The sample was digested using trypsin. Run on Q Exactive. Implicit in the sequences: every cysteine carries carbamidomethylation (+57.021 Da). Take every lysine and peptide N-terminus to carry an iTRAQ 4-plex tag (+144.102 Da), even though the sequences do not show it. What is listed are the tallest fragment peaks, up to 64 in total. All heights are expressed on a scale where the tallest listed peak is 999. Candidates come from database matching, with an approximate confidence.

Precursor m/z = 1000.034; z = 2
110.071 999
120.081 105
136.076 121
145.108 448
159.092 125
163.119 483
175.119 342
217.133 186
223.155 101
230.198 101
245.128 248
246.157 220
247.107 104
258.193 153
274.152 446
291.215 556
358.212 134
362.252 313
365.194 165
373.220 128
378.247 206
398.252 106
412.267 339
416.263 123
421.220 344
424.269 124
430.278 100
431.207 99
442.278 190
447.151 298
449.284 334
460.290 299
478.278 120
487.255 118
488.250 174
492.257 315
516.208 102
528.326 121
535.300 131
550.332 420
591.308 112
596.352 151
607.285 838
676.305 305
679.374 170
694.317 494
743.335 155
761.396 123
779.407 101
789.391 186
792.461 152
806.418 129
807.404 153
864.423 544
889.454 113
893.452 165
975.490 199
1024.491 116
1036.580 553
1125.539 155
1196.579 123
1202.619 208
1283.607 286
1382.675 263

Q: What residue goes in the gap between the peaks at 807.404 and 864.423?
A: Taking the difference yields 57.019, in agreement with glycine (G), residue mass 57.021.

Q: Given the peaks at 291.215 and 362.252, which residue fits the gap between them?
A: Observed difference: 71.037. Matching residue: alanine (A). Residue mass: 71.037.

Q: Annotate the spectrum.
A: imm. F = 120.08; tag ion = 145.11; internal-PF-CO = 217.13; internal-PF = 245.13; a1 = 246.16; b1 = 274.15; y1 = 291.22; internal-PFL = 358.21; y2 = 362.25; b2 = 421.22; y3 = 449.28; internal-PFLE = 487.26; b3 = 492.26; y4 = 550.33; b4 = 607.29; b5-H2O = 676.31; y5 = 679.37; b5 = 694.32; a6 = 779.41; b6-H2O = 789.39; y6 = 792.46; b6 = 807.40; b7 = 864.42; y8 = 1036.58

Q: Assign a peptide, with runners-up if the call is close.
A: EFADSLGVPFLETSAK
Match confidence: confident, 99%

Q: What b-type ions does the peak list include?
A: b1, b2, b3, b4, b5, b6 and b7.